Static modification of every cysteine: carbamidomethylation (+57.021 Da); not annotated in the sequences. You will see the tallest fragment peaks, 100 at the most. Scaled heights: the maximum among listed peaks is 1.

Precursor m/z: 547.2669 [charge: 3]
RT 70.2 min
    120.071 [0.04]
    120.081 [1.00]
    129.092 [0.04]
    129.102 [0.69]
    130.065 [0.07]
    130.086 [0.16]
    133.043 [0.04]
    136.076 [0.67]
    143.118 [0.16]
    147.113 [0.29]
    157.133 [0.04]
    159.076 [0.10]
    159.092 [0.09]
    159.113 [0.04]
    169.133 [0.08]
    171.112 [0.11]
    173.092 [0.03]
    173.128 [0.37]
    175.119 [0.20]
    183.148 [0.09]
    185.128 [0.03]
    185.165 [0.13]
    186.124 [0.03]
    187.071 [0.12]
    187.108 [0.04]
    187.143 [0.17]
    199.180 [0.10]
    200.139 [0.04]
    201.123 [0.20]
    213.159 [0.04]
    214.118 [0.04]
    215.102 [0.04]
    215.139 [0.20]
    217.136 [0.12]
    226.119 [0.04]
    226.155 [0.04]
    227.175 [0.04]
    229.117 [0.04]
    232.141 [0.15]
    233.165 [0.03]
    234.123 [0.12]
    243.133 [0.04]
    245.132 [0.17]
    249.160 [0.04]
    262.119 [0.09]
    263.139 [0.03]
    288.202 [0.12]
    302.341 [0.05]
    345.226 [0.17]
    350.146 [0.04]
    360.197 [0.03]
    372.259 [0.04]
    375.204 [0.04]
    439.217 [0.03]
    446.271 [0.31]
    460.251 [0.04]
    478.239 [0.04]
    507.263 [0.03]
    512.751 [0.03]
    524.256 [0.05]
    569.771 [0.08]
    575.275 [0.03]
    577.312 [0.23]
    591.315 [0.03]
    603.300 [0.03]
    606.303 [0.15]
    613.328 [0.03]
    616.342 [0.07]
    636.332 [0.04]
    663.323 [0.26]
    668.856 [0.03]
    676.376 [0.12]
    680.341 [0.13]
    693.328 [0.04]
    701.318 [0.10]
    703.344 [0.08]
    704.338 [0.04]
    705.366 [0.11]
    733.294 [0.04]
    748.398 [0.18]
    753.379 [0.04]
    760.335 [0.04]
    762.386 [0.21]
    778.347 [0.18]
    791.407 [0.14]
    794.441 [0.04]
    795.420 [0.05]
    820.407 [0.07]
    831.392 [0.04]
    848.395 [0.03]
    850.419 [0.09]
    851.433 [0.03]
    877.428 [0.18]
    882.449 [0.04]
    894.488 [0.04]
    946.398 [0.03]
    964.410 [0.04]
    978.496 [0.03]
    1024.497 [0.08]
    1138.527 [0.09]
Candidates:
1. KWYVVDADGCTLGR [confident]
Modifications: only the fixed ones | Molecular formula: C72H110N20O22S | Theoretical neutral mass: 1638.7824 Da | Intensity explained: 27% | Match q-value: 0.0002 | Neutral mass: 1638.779 Da | Order taken from the database: K1-Y3
Assigned peaks:
175.119	y1
232.141	y2
345.226	y3
446.271	y4
606.303	y5
663.323	y6
778.347	y7
964.410	y9
478.239	b3
577.312	b4
676.376	b5
791.407	b6
760.335	y7-H2O
831.392	y8-H2O
946.398	y9-H2O
133.043	Imm-C(cam)
136.076	Imm-Y
159.092	Imm-W

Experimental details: The digesting enzyme was trypsin.